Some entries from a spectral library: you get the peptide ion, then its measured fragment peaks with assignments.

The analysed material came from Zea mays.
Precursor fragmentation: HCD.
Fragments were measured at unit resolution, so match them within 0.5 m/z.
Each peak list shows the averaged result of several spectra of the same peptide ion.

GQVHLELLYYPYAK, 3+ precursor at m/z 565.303
129.38 : 317
130.17 : 97
135.99 : 999 "imm. Y"
136.98 : 123
143.16 : 92
147.21 : 236 "y1"
157.20 : 160
159.11 : 156
171.22 : 122
175.16 : 134
185.21 : 296
186.20 : 94
199.20 : 146
200.22 : 131
201.18 : 115
216.17 : 144
218.22 : 230 "y2"
233.16 : 214
254.16 : 96
262.20 : 95
299.27 : 187
327.13 : 89
332.23 : 225
333.23 : 116
350.29 : 94
380.23 : 105
381.28 : 163 "y3"
422.27 : 137 "b4"
478.35 : 979 "y4"
479.38 : 259 "y4 isotope"
490.38 : 132
535.41 : 145 "b5"
546.41 : 93
573.51 : 113
574.46 : 103
623.39 : 100 "y5-H2O"
630.36 : 91
641.42 : 343 "y5"
642.45 : 173 "y5 isotope"
664.46 : 384 "b6"
665.46 : 155 "b6 isotope"
669.29 : 106
686.61 : 135
687.59 : 217
702.80 : 89
732.50 : 99
749.50 : 104
772.61 : 106
773.51 : 137
777.51 : 588 "b7"
778.55 : 187 "b7 isotope"
800.61 : 94
804.50 : 346 "y6"
805.51 : 193 "y6 isotope"
890.58 : 209 "b8"
891.59 : 103 "b8 isotope"
914.68 : 233
917.59 : 96 "y7"
918.63 : 217
946.57 : 295
959.59 : 97
1016.64 : 243
1017.62 : 155
1053.62 : 112 "b9"
Estimated confidence: secure

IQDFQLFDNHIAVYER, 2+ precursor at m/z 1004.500
120.12 : 462 "imm. F"
129.14 : 369
130.18 : 293
131.19 : 436
136.14 : 326 "imm. Y"
157.14 : 363
175.15 : 716 "y1"
185.11 : 657
204.15 : 318
215.13 : 389
227.14 : 279
235.06 : 371
242.06 : 753 "b2"
243.12 : 999
244.04 : 672
313.18 : 277
356.18 : 486
357.13 : 952 "b3"
358.13 : 373
391.13 : 364
408.21 : 366
409.14 : 323
467.16 : 861 "y3"
468.18 : 423
485.19 : 485
486.24 : 352
502.18 : 292
504.20 : 404 "b4"
521.21 : 303
566.28 : 438 "y4"
618.27 : 551
619.31 : 513
632.26 : 407 "b5"
637.30 : 793 "y5"
638.30 : 575
665.31 : 383
729.39 : 736
730.43 : 346
750.45 : 341 "y6"
751.36 : 283
876.57 : 523
877.41 : 536
878.33 : 288
884.54 : 339
887.62 : 328
888.46 : 277
912.15 : 360
941.43 : 351
996.61 : 407
1001.53 : 526 "y8"
1002.47 : 544
1041.45 : 295
1104.40 : 287 "b9-NH3"
1116.51 : 509 "y9"
1117.49 : 404 "y9 isotope"
1263.63 : 575 "y10"
1264.58 : 791
1265.55 : 485
1267.68 : 289
1285.66 : 353
1372.66 : 302
1376.71 : 291 "y11"
1377.68 : 541
1378.72 : 310
Estimated confidence: secure

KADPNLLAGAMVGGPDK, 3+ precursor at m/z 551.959
129.40 : 259
136.06 : 160
147.16 : 144 "y1"
175.19 : 185
187.16 : 90
200.19 : 103 "b2"
212.15 : 98
213.12 : 106
235.14 : 118
270.17 : 75
315.23 : 126 "b3"
325.27 : 114
327.23 : 103
329.23 : 126
341.22 : 79 "y3-H2O"
359.26 : 217 "y3"
376.65 : 74 "b7 2+"
398.31 : 76 "y4-H2O"
412.36 : 117 "b4 or b8 2+"
416.31 : 256 "y4"
438.31 : 81
440.45 : 123
442.35 : 225
468.42 : 84
473.30 : 709 "y5"
474.28 : 147 "y5 isotope"
503.27 : 75
509.34 : 141 "b5-NH3"
523.36 : 96
526.34 : 548 "b5"
527.36 : 117 "b5 isotope"
541.49 : 159
572.40 : 504 "y6"
573.43 : 99 "y6 isotope"
574.40 : 101
584.50 : 122
593.34 : 94
611.43 : 82
612.53 : 74
621.54 : 74 "b6-H2O"
622.44 : 155
623.44 : 85
639.46 : 999 "b6"
640.45 : 233 "b6 isotope"
656.45 : 181
671.84 : 95
692.40 : 77
703.44 : 337 "y7"
711.47 : 145
712.47 : 87
713.47 : 103
734.61 : 129
752.55 : 292 "b7"
761.45 : 85
774.50 : 135 "y8"
779.45 : 98
831.48 : 623 "y9"
832.52 : 161 "y9 isotope"
880.54 : 169 "b9"
902.50 : 702 "y10"
903.51 : 172 "y10 isotope"
951.62 : 183 "b10"
1007.53 : 124
1082.62 : 115 "b11"
Estimated confidence: secure

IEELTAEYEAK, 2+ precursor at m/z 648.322
185.13 : 766
372.08 : 703 "b3"
456.15 : 628
710.29 : 614 "y6"
811.34 : 961 "y7"
812.33 : 449 "y7 isotope"
924.41 : 549 "y8"
925.39 : 310 "y8 isotope"
1053.42 : 999 "y9"
1054.42 : 588 "y9 isotope"
1182.48 : 376 "y10"
1183.50 : 281 "y10 isotope"
Estimated confidence: secure

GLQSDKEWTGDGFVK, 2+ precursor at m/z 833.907
120.16 : 338 "imm. F"
129.07 : 415 "y1-H2O"
130.07 : 214
143.10 : 380 "a2"
147.04 : 360 "y1"
166.06 : 85
171.08 : 202 "b2"
175.12 : 142
205.01 : 94
228.09 : 152 "y2-H2O"
246.12 : 268 "y2"
273.04 : 122
284.03 : 237
285.06 : 138
299.10 : 146 "b3"
301.04 : 999
301.97 : 407
303.09 : 113
313.14 : 101
314.12 : 86
331.05 : 159
345.15 : 88
346.18 : 94
347.08 : 104
414.13 : 520
415.20 : 345
416.18 : 193
436.18 : 355
450.24 : 368 "y4"
451.20 : 123 "y4 isotope"
460.16 : 93
494.23 : 169
495.18 : 145
497.25 : 88
498.19 : 88
551.25 : 87
583.97 : 102 "y10 2+"
622.23 : 115 "y6"
723.30 : 248 "y7"
724.38 : 89 "y7 isotope"
740.11 : 216
740.99 : 239
748.99 : 104 "y13 2+"
758.33 : 131 "b7"
816.45 : 116
825.53 : 164
909.38 : 249 "y8"
910.34 : 159 "y8 isotope"
1038.46 : 199 "y9"
1039.43 : 143 "y9 isotope"
1155.46 : 85
1166.53 : 153 "y10"
1167.55 : 134 "y10 isotope"
1251.47 : 195
1252.51 : 559
1253.48 : 739
1254.46 : 293
1281.57 : 96 "y11"
1282.59 : 99
1365.61 : 119
1366.63 : 200
1367.64 : 96
1368.60 : 225 "y12"
1369.59 : 130 "y12 isotope"
Estimated confidence: secure